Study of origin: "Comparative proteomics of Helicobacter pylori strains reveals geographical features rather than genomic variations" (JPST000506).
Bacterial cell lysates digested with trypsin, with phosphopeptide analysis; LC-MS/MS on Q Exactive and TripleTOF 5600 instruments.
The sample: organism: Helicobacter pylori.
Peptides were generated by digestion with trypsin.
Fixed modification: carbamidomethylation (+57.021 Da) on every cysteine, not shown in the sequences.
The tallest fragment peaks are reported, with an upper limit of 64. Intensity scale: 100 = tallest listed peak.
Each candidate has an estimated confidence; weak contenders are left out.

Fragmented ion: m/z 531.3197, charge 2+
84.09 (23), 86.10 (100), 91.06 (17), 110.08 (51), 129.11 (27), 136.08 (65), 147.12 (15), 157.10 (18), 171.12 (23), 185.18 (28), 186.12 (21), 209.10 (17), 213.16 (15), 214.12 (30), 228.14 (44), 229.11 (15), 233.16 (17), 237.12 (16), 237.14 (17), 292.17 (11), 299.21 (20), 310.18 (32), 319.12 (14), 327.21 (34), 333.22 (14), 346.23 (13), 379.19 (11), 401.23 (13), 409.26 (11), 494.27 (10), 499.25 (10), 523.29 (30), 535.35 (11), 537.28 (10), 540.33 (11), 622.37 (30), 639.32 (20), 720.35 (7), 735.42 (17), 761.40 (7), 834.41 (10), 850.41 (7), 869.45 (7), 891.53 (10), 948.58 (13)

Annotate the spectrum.
mz,ion
147.12,y1
310.18,y2
409.26,y3
523.29,y4
622.37,y5
735.42,y6
891.53,y8
948.58,y9
171.12,b2
228.14,b3
327.21,b4
292.17,y2-H2O
299.21,a4
214.12,int(GGV)

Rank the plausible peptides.
IGGVLVNVYK - 99%

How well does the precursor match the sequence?
theoretical_mz=531.3213; error=-3.0 ppm.

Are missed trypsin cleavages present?
Zero missed sites.

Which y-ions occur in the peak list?
y1, y2, y3, y4, y5, y6, y8 and y9.

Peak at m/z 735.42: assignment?
m/z 735.42 corresponds to y6, i.e. the last 6 residues (LVNVYK), charge 1+.